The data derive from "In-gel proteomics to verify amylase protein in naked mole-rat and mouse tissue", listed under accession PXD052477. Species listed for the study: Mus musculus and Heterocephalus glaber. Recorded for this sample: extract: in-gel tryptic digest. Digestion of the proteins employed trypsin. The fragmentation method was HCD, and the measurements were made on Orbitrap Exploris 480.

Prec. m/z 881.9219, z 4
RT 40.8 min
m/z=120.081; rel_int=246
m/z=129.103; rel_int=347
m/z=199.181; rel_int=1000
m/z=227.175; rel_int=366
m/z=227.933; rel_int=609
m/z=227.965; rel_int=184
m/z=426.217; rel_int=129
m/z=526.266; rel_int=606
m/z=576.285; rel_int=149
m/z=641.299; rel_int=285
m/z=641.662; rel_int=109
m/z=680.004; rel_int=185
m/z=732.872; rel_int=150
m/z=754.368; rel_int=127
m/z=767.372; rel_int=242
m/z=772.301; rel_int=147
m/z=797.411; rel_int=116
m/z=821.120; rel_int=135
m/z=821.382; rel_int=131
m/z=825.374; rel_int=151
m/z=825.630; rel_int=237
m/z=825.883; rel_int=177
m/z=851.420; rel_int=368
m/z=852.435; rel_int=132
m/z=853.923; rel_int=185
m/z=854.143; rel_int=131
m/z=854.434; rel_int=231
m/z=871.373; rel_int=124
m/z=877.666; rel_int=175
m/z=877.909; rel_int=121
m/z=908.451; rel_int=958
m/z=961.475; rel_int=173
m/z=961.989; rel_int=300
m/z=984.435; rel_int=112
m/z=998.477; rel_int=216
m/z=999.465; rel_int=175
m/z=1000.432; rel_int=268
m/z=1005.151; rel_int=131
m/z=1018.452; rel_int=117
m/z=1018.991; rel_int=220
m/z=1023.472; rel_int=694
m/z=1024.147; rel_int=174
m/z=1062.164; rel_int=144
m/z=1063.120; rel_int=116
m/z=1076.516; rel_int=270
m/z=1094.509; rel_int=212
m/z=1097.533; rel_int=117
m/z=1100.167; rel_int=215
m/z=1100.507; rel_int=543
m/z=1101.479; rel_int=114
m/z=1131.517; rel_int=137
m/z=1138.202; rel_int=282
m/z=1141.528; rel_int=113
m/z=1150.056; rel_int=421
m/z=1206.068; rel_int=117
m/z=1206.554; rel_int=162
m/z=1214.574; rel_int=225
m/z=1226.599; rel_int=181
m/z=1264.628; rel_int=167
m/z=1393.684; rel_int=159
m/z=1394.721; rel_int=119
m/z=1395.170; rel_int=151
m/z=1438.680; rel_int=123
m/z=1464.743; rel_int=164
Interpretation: IINN[+0.9840]GHSFNVEFDDSQNKAELKDGPLDSTYR
Assignment confidence: likely, 65%
Competing matches: IINNGHSFN[+0.9840]VEFDDSQNKAELKDGPLDSTYR [long shot, 20%]; IIN[+0.9840]NGHSFNVEFDDSQNKAELKDGPLDSTYR [long shot, 10%]
Positional isomers that this scan does not fully resolve.
Measured neutral mass: 3523.658 Da
Fragment annotation under the best match: 120.08 [imm F]; 199.18 [a2]; 227.18 [b2]; 426.22 [y7++]; 526.27 [y4]; 576.29 [y10++]; 641.30 [y5]; 732.87 [y13++]; 754.37 [y6]; 825.37 [y29++++]; 825.63 [y29++++ isotope]; 825.88 [y29++++ 2nd isotope]; 851.42 [y7]; 853.92 [y15++]; 877.67 [precursor-NH3++++]; 877.91 [precursor-NH3++++ isotope]; 908.45 [y8]; 961.48 [y17++]; 998.48 [b9]; 1018.99 [y18++]; 1023.47 [y9]; 1062.16 [y28+++]; 1076.52 [y19++]; 1097.53 [b10]; 1100.17 [y29+++]; 1100.51 [y29+++ isotope]; 1141.53 [y20-NH3++]; 1150.06 [y20++]; 1206.07 [y21-NH3++]; 1214.57 [y21++]; 1226.60 [b11]; 1264.63 [y11]; 1393.68 [y12]; 1464.74 [y13]